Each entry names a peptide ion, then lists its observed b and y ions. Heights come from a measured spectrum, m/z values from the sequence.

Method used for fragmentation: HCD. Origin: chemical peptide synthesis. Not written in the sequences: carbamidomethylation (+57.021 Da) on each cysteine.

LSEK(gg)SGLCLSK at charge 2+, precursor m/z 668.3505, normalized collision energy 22
147.113=9% "y1"
201.123=8% "b2"
234.145=20% "y2"
347.229=9% "y3"
415.224=6% "b7²⁺"
503.771=8% "y8²⁺"
507.260=15% "y4"
568.292=47% "y9²⁺"
572.304=24% "b4"
611.808=59% "y10²⁺"
620.344=5% "y5"
659.336=100% "b5"
677.365=25% "y6"
716.357=4% "b6"
764.397=50% "y7"
829.441=10% "b7"
989.472=7% "b8"
1006.535=21% "y8"
1102.556=15% "b9"
1135.578=8% "y9"
1189.588=11% "b10"

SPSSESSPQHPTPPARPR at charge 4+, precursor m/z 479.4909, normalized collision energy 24
185.092=43% "b2"
272.124=5% "b3"
272.172=6% "y2"
343.530=11% "y9³⁺"
347.211=8% "y6²⁺"
359.156=3% "b4"
397.735=5% "y7²⁺"
418.567=17% "y11³⁺"
446.262=66% "y8²⁺"
447.578=8% "y12³⁺"
476.588=31% "y13³⁺"
514.791=8% "y9²⁺"
519.602=26% "y14³⁺"
548.613=60% "y15³⁺"
577.624=100% "y16³⁺"
580.948=62% "b17³⁺"
609.975=5% "y17³⁺"
627.347=23% "y11²⁺"
670.863=8% "y12²⁺"
714.379=22% "y13²⁺"
778.900=8% "y14²⁺"
887.374=6% "b9"

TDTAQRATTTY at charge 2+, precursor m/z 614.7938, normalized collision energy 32
182.081=100% "y1"
217.082=82% "b2"
283.129=93% "y2"
318.130=20% "b3"
337.167=4% "b6²⁺"
356.685=3% "y6²⁺"
372.685=3% "b7²⁺"
384.177=4% "y3"
389.167=5% "b4"
423.209=4% "b8²⁺"
473.733=4% "b9²⁺"
485.224=3% "y4"
517.225=5% "b5"
524.257=5% "b10²⁺"
673.326=26% "b6"
712.362=40% "y6"
744.363=26% "b7"
840.421=52% "y7"
845.411=60% "b8"
911.458=65% "y8"
946.459=61% "b9"
1012.506=83% "y9"
1047.506=35% "b10"
1127.533=9% "y10"

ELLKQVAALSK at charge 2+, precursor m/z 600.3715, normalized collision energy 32
147.113=100% "y1"
234.145=100% "y2"
243.134=79% "b2"
347.229=22% "y3"
356.218=13% "b3"
418.266=22% "y4"
422.766=39% "y8²⁺"
479.308=46% "y9²⁺"
489.303=44% "y5"
535.850=16% "y10²⁺"
588.372=47% "y6"
612.372=18% "b5"
711.440=7% "b6"
716.430=92% "y7"
782.477=12% "b7"
844.525=79% "y8"
853.514=35% "b8"
957.609=38% "y9"
966.598=13% "b9"

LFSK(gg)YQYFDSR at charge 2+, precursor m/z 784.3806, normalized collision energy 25
175.119=3% "y1"
261.160=20% "b2"
262.151=45% "y2"
348.192=5% "b3"
377.178=16% "y3"
524.246=26% "y4"
590.330=15% "b4"
610.788=19% "y8²⁺"
654.304=100% "y9²⁺"
687.310=46% "y5"
697.325=1% "b10²⁺"
727.839=47% "y10²⁺"
753.393=19% "b5"
815.368=48% "y6"
881.452=15% "b6"
978.432=83% "y7"
1044.515=14% "b7"
1191.583=7% "b8"
1220.569=13% "y8"
1306.610=12% "b9"
1307.601=50% "y9"
1393.642=1% "b10"
1454.670=2% "y10"

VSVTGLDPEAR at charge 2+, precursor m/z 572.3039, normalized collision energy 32
175.119=3% "y1"
187.108=23% "b2"
246.156=14% "y2"
286.176=2% "b3"
387.224=4% "b4"
429.719=6% "y8²⁺"
472.251=100% "y4"
479.254=2% "y9²⁺"
587.278=20% "y5"
700.362=11% "y6"
757.384=55% "y7"
858.432=72% "y8"
957.500=13% "y9"
1044.532=11% "y10"

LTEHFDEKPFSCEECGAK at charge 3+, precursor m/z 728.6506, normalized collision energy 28
147.113=15% "y1"
215.139=12% "b2"
218.150=3% "y2"
275.171=6% "y3"
435.202=16% "y4"
481.241=27% "b4"
500.740=7% "b8²⁺"
549.267=10% "b9²⁺"
564.245=10% "y5"
592.739=100% "y10²⁺"
622.801=18% "b10²⁺"
628.309=21% "b5"
656.787=13% "y11²⁺"
666.317=4% "b11²⁺"
693.287=10% "y6"
721.308=45% "y12²⁺"
743.336=44% "b6"
746.332=2% "b12²⁺"
778.821=30% "y13²⁺"
810.854=3% "b13²⁺"
852.356=79% "y14²⁺"
872.378=34% "b7"
875.375=7% "b14²⁺"
920.885=46% "y15²⁺"
940.350=59% "y8"
983.901=5% "b16²⁺"
985.406=29% "y16²⁺"
1000.473=31% "b8"
1019.419=10% "b17²⁺"
1035.930=8% "y17²⁺"
1087.418=24% "y9"
1184.471=56% "y10"

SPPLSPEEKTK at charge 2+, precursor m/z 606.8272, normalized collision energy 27
147.113=2% "y1"
185.092=36% "b2"
248.160=3% "y2"
282.145=9% "b3"
376.255=2% "y3"
395.229=9% "b4"
482.261=8% "b5"
505.298=3% "y4"
514.785=40% "y9²⁺"
563.311=45% "y10²⁺"
731.393=22% "y6"
818.425=27% "y7"
837.399=1% "b8"
931.509=11% "y8"
965.494=2% "b9"
1028.562=100% "y9"
1066.542=2% "b10"

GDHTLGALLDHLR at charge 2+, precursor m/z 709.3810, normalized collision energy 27
175.119=15% "y1"
288.203=7% "y2"
310.115=25% "b3"
411.162=40% "b4"
425.262=32% "y3"
524.246=21% "b5"
540.289=13% "y4"
581.268=10% "b6"
623.357=55% "y11²⁺"
652.305=22% "b7"
653.373=14% "y5"
765.389=14% "b8"
766.457=19% "y6"
837.494=20% "y7"
878.473=8% "b9"
894.516=100% "y8"
993.500=8% "b10"
1007.600=47% "y9"
1108.647=29% "y10"

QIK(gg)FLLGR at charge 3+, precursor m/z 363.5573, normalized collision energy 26
173.116=4% "y3²⁺"
175.119=11% "y1"
229.658=2% "y4²⁺"
232.140=42% "y2"
242.150=3% "b2"
345.224=100% "y3"
424.261=4% "y6²⁺"
458.309=30% "y4"
484.288=2% "b3"
605.377=14% "y5"
631.356=1% "b4"

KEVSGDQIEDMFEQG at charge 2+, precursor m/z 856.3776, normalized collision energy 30
204.098=100% "y2"
258.145=8% "b2"
333.140=27% "y3"
357.213=34% "b3"
372.680=2% "b7²⁺"
429.222=4% "b8²⁺"
444.245=12% "b4"
480.209=14% "y4"
493.743=5% "b9²⁺"
551.257=42% "b10²⁺"
611.249=3% "y5"
616.294=30% "b6"
616.777=11% "b11²⁺"
690.311=7% "b12²⁺"
744.352=35% "b7"
754.832=5% "b13²⁺"
855.319=4% "y7"
857.436=52% "b8"
986.479=31% "b9"
1101.506=77% "b10"
1232.546=78% "b11"
1379.615=23% "b12"
1508.657=5% "b13"

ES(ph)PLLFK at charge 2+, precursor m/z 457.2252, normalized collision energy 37
147.113=70% "y1"
294.181=100% "y2"
297.048=4% "b2"
309.205=6% "y5²⁺"
407.265=45% "y3"
507.185=1% "b4"
520.349=28% "y4"
617.402=12% "y5"

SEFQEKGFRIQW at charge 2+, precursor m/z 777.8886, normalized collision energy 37
205.097=8% "y1"
217.082=72% "b2"
333.156=3% "y2"
364.150=15% "b3"
492.209=3% "b4"
555.272=6% "b9²⁺"
602.341=17% "y4"
621.251=4% "b5"
669.851=6% "y10²⁺"
749.409=15% "y5"
806.431=100% "y6"
934.526=78% "y7"
1063.568=72% "y8"
1109.537=4% "b9"
1191.627=34% "y9"
1338.695=14% "y10"

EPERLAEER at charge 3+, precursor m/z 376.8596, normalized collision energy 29
175.119=43% "y1"
304.162=63% "y2"
387.217=58% "y6²⁺"
433.204=100% "y3"
451.738=35% "y7²⁺"
500.265=18% "y8²⁺"
504.241=52% "y4"
617.325=5% "y5"